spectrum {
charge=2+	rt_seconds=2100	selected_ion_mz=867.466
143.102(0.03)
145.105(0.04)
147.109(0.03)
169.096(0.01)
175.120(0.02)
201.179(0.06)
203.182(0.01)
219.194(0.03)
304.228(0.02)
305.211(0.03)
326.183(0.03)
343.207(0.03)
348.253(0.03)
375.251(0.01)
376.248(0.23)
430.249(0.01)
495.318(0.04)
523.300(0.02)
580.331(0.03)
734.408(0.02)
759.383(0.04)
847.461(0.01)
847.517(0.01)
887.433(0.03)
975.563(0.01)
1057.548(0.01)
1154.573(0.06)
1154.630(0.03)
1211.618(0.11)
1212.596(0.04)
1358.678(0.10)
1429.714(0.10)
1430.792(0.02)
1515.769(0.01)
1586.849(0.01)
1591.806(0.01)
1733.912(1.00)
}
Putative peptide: (itraq8)-AFGPGLQGGSAGSPAR, high, 99%
Mods: an iTRAQ 8-plex tag on the N-terminus
Chemical formula: C68[13C]7H120N23[15N]O23
Calculated mass: 1732.9163 Da
Backbone bonds with an ion: 10 of 15
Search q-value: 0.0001
Source protein: Filamin-A (FLNA, P21333)
Protein positions: 1072-1087
Precursor neutral mass: 1732.917 Da
Residues whose order the peaks leave open: G8-G12, P14-A15
Fragment ions:
ion	m/z
y1	175.12
cleaved tag	305.21
y3-NH3	326.18
y3	343.21
a1	348.25
b1	376.25
y4	430.25
a2	495.32
b3	580.33
b5	734.41
y9	759.38
y10	887.43
b7	975.56
y12	1057.55
y13	1154.57
y14	1211.62
y15	1358.68

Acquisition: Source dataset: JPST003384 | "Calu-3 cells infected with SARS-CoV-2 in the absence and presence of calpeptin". Taxon: Homo sapiens. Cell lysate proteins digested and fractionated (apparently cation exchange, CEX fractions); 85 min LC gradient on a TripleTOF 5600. Recorded for this sample: strain: Calu-3; material: cells. Proteins were digested with trypsin. Which instrument? TripleTOF 5600.